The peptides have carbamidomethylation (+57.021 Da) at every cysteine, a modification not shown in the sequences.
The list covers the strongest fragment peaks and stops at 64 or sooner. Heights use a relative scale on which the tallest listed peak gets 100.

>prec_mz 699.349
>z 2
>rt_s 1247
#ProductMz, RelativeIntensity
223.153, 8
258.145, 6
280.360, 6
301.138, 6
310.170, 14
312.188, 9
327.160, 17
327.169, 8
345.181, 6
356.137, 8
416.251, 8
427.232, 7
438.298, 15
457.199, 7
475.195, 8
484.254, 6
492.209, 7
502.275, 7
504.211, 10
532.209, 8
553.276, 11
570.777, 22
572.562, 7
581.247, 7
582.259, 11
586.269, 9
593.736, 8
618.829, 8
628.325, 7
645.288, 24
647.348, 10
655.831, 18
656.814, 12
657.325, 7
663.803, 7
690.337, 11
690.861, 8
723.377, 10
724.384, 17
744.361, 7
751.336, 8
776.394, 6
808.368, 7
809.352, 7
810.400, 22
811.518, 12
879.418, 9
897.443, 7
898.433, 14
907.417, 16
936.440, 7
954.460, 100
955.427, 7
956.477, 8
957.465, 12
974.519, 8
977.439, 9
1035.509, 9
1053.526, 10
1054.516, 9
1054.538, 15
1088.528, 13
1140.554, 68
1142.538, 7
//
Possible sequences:
  SGISVGSSYHIYK	0.99
Modifications: none | Molecular formula: C63H96N16O20 | Monoisotopic mass: 1396.6987 Da | Explained intensity: 45% | Order not fixed by the main ion series: G2-I3, Y9-I11, Y12-K13
Peak identities:
258.145	b3
310.170	y2
327.169	b4-H2O
345.181	b4
570.777	y10 2+
618.829	y11-NH3 2+
655.831	y12 2+
657.325	b8-H2O
690.337	precursor-H2O 2+
723.377	y5
810.400	y6
879.418	y7-H2O
897.443	y7
936.440	y8-H2O
954.460	y8
1035.509	y9-H2O
1053.526	y9
1088.528	b11
1140.554	y10

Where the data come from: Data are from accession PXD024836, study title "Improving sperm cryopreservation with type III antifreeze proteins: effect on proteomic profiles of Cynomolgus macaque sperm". Recorded for this sample: organism: Macaca fascicularis; material: sperm. Enzyme: trypsin. Which instrument? timsTOF Pro.